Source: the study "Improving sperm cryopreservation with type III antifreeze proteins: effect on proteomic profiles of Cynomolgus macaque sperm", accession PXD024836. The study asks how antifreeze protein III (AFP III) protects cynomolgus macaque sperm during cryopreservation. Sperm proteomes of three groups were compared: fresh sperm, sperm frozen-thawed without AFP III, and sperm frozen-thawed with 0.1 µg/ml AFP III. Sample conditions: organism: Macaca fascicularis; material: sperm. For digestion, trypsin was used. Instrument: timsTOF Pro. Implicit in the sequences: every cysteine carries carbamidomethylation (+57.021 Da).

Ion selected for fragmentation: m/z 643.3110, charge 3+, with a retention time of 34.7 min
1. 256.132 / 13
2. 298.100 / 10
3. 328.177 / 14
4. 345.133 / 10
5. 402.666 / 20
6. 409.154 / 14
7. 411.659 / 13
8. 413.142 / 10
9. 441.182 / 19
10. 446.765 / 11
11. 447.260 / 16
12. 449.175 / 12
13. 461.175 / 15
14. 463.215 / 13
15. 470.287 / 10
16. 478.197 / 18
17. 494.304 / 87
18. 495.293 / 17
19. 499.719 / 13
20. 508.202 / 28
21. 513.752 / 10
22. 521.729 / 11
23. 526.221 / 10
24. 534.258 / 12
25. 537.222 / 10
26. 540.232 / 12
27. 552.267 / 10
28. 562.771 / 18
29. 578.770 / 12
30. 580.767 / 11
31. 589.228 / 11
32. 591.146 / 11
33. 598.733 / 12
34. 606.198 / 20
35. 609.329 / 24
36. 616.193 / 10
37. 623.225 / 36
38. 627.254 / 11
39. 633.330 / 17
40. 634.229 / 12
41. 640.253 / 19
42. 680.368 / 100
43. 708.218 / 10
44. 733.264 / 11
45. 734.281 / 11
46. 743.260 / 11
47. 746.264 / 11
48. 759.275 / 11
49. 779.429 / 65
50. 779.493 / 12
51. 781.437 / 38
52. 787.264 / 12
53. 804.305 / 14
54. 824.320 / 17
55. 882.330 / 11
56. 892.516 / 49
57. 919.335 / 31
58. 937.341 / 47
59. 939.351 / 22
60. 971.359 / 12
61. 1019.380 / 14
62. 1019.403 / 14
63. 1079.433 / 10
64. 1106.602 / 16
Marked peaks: 345.133: b3+, 446.765: y8++, 494.304: y4+, 508.202: b4+, 606.198: b5-NH3+, 609.329: y5+, 623.225: b5+, 680.368: y6+, 733.264: b6-H2O+, 779.429: y7+, 804.305: b7-H2O+, 892.516: y8+, 919.335: b8-H2O+, 937.341: b8+, 1019.403: b9-NH3+, 1106.602: y10+
Interpretation: QESYDQADVLVADPHLK
Confidence: 0.99
Modified residues: none
Chemical formula: C84H130N22O30
Share of listed intensity explained: 46%
Bonds covered: 10 of 16
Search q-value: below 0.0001
Stretches of unproven order: Q1-S3, Q6-A7, P14-K17